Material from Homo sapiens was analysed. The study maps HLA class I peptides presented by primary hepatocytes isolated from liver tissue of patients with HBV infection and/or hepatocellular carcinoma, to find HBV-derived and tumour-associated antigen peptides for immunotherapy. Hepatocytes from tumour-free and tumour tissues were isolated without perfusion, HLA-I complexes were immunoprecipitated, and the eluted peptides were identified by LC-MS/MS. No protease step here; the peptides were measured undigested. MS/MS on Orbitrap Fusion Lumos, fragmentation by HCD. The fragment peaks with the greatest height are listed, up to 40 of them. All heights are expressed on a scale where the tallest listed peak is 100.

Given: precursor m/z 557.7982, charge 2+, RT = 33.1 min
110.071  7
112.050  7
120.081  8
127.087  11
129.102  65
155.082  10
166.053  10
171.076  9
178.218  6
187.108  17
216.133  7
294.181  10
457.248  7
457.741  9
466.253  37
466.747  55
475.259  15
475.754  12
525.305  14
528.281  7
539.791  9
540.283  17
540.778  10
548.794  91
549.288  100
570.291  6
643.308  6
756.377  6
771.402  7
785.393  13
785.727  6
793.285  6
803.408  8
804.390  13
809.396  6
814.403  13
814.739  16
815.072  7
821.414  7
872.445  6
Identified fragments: imm. F (120.081) | int. SK (216.133) | y2+ (294.181) | b8-H2O++ (466.253) | b8-NH3++ (466.747) | b8++ (475.259) | y4+ (528.281) | p-H2O++ (548.794) | p-NH3++ (549.288) | b5-NH3+ (570.291) | y5+ (643.308) | y6+ (771.402) | b7-H2O+ (803.408) | b7-NH3+ (804.390) | b7+ (821.414)
Peptide call: QSKKDFSKF
P(correct): 99%
PTMs: none; Formula: C51H79N13O15; Error: -0.0 ppm; Intensity explained: 56%; Cleavages seen: 5 of 8; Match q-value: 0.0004; Protein match: Protein lifeguard 4 (TMBIM4, Q9HC24); Taxon: Homo sapiens; Observed mass: 1113.582 Da